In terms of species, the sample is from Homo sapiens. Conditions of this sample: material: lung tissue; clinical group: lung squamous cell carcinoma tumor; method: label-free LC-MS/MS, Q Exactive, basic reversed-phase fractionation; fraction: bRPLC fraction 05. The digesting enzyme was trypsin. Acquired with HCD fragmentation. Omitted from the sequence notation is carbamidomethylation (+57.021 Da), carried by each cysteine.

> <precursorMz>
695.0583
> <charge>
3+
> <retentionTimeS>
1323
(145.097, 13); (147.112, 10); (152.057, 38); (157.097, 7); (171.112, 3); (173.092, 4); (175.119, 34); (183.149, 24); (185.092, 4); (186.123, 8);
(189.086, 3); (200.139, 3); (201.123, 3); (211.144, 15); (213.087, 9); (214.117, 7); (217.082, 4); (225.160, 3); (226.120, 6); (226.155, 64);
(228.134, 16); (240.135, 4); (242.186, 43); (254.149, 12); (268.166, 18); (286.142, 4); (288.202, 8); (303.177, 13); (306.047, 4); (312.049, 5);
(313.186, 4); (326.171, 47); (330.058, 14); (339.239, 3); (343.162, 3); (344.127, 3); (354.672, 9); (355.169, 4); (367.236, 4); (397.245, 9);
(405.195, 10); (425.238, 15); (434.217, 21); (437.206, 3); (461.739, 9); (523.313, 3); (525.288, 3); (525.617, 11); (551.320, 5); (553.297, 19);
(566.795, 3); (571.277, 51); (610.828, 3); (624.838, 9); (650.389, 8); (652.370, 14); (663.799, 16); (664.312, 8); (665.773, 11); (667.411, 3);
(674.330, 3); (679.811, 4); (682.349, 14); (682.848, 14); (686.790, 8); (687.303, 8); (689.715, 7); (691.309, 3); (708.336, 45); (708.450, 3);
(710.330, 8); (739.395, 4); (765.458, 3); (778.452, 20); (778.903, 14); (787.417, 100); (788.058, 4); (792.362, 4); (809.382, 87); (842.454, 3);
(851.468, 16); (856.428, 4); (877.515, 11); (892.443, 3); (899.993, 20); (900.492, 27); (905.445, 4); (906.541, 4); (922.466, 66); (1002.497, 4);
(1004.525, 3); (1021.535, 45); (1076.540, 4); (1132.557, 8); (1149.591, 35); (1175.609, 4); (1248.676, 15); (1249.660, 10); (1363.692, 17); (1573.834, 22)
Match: [Carbamyl]-LKPKPIDVQVITHHMQR
Confidence in the match: 0.99
Precursor error: +0.5 ppm | Share of listed intensity explained: 71% | Backbone bonds with an ion: 15 of 16 | Protein match: Actin-related protein 3 (ACTR3, P61158) | Measured neutral mass: 2082.153 Da
Assigned peaks: 175.119 = y1, 303.177 = y2, 434.217 = y3, 571.277 = y4, 286.142 = y4++, 708.336 = y5, 354.672 = y5++, 809.382 = y6, 405.195 = y6++, 922.466 = y7, 461.739 = y7++, 1021.535 = y8, 1149.591 = y9, 1248.676 = y10, 624.838 = y10++, 1363.692 = y11, 682.349 = y11++, 1573.834 = y13, 787.417 = y13++, 851.468 = y14++, 899.993 = y15++, 157.097 = b1, 691.309 = y5-NH3, 792.362 = y6-NH3, 905.445 = y7-NH3, 1132.557 = y9-NH3, 566.795 = y9-NH3++, 778.903 = y13-NH3++, 842.454 = y14-H2O++, 268.166 = b2-NH3, 183.149 = PI-CO internal, 200.139 = VQ-CO internal, 211.144 = PI internal, 226.155 = KP internal, 228.134 = VQ internal, 326.171 = PID internal, 339.239 = KPI internal, 343.162 = DVQ internal, 425.238 = PIDV internal, 551.320 = PKPID internal, 553.297 = PIDVQ internal, 650.389 = PKPIDV internal, 652.370 = PIDVQV internal, 682.848 = y11++ iso1, 900.492 = y15++ iso1